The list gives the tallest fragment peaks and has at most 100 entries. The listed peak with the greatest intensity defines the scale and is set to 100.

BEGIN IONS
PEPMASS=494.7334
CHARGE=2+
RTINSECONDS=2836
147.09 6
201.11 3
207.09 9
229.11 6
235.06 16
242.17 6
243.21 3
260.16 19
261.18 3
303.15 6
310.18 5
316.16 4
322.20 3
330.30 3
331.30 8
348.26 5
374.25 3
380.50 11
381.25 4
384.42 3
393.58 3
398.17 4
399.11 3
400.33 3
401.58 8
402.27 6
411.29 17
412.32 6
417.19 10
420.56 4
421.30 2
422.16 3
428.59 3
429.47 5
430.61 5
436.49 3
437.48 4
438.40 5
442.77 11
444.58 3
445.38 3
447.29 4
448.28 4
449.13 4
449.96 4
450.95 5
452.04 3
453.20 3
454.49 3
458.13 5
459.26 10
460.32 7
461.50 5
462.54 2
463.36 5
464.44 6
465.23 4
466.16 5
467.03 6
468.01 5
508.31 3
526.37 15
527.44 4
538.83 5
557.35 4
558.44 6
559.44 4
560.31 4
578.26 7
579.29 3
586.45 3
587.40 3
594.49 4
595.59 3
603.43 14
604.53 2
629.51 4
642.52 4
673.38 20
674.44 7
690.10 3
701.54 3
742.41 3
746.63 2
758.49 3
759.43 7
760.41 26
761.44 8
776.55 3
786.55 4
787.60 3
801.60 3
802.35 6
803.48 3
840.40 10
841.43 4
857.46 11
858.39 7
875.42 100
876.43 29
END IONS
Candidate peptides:
1. IN[Deamidated]SFDTYK (prob. 0.99)
Modifications: deamidation on N2
Molecular formula: C45H65N9O16
Calculated mass: 987.4549 Da
Explained intensity: 42%
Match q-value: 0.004
Source protein: Small ribosomal subunit protein uS15 (rpsO, P0C0K0)
Position in protein: 71-78
Organism: Mesomycoplasma hyopneumoniae
Fragment matches: 875.42 y7; 876.43 y7 13C; 760.41 y6; 673.38 y5; 411.29 y3; 526.37 y4; 857.46 y7-H2O; 761.44 y6 13C; 674.44 y5 13C; 578.26 b5; 147.09 y1; 229.11 b2; 412.32 y3 13C; 310.18 y2; 463.36 b4; 560.31 b5-H2O; 316.16 b3; 527.44 y4 13C; 742.41 y6-H2O; 579.29 b5 13C; 508.31 y4-H2O

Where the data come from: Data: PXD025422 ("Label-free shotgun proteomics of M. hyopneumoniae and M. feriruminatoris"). Species listed for the study: Mesomycoplasma hyopneumoniae 232 and Mycoplasma feriruminatoris. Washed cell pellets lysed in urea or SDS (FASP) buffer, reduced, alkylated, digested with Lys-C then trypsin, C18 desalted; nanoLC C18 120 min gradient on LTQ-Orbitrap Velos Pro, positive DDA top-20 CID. Sample conditions: strain: 232; material: cells; medium: Hayflick medium without glucose with 0.5% sodium pyruvate; time: 48 h growth. Proteins were proteolysed with trypsin. Which instrument and fragmentation? LTQ Orbitrap Velos and CID. MS2 resolution: low (0.5 m/z tolerance).